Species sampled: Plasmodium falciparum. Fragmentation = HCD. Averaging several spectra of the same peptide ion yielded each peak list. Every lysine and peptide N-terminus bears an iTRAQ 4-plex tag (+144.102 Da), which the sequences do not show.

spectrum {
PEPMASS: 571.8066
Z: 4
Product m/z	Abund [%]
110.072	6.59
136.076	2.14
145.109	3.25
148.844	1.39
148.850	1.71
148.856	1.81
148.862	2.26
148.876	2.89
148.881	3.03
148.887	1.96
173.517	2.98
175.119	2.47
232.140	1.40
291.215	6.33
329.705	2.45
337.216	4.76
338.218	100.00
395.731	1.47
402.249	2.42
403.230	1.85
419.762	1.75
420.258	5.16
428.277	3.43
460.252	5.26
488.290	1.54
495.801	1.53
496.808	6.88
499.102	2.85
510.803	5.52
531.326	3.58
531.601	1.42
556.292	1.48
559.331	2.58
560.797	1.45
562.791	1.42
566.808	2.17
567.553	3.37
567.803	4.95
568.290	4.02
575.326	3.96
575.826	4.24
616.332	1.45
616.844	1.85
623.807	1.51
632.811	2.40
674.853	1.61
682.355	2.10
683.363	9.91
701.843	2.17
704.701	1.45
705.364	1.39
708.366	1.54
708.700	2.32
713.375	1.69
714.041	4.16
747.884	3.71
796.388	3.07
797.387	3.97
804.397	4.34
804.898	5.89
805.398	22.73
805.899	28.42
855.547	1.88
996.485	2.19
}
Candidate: RKYFHETDEDVREK - 0.99
Modified residues: only the fixed ones
Elemental formula: C92[13C]9H158N27[15N]3O30
Matched intensity: 73%
Protein match: Triosephosphate isomerase (TPI, Q7KQM0)
Protein positions: 99-112
Organism: Plasmodium falciparum
Identified fragments:
m/z 291.215: y1
m/z 420.258: y2
m/z 338.218: y4++
m/z 395.731: y5++
m/z 460.252: y6++
m/z 568.290: y8++
m/z 632.811: y9++
m/z 510.803: b5++
m/z 575.326: b6++
m/z 683.363: b8++
m/z 747.884: b9++
m/z 805.398: b10++
m/z 402.249: y2-H2O
m/z 403.230: y2-NH3
m/z 559.331: y3-NH3
m/z 329.705: y4-NH3++
m/z 623.807: y9-H2O++
m/z 566.808: b6-NH3++
m/z 616.844: b7-H2O++
m/z 674.853: b8-NH3++
m/z 796.388: b10-H2O++
m/z 567.553: prec-NH3++++
m/z 110.072: H immonium
m/z 136.076: Y immonium
m/z 145.109: cleaved tag
m/z 567.803: prec-NH3++++ isotope
m/z 575.826: b6++ isotope
m/z 805.899: b10++ isotope